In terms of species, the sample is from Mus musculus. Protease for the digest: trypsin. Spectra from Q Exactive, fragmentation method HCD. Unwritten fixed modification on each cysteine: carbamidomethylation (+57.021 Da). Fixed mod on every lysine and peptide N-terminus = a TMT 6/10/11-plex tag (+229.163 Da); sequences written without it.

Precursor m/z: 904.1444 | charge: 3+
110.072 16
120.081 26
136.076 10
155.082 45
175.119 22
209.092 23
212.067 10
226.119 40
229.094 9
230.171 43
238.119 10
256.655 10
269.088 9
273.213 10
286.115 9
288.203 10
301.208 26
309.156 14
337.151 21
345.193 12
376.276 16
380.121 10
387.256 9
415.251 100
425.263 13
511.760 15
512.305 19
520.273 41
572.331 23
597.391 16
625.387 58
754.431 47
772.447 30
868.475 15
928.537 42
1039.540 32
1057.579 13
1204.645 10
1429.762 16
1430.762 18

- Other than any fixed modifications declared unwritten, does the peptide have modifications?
  No, none.

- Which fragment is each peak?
  imm(H) at 110.072 | imm(F) at 120.081 | internal PG at 155.082 | y1 at 175.119 | internal PGA at 226.119 | internal NN at 229.094 | tag ion at 230.171 | a1 at 273.213 | internal NNG at 286.115 | y2 at 288.203 | b1 at 301.208 | a2 at 387.256 | b2 at 415.251 | y3 at 425.263 | b3 at 512.305 | y4 at 572.331 | a4 at 597.391 | b4 at 625.387 | b5 at 754.431 | y6 at 772.447 | b6 at 868.475 | y8 at 928.537 | b8 at 1039.540 | y9 at 1057.579 | y10 at 1204.645 | y13 at 1429.762 | y13 isotope at 1430.762

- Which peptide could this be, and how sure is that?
  ANPLENNGIEPGAFEGVTVFHIR - confident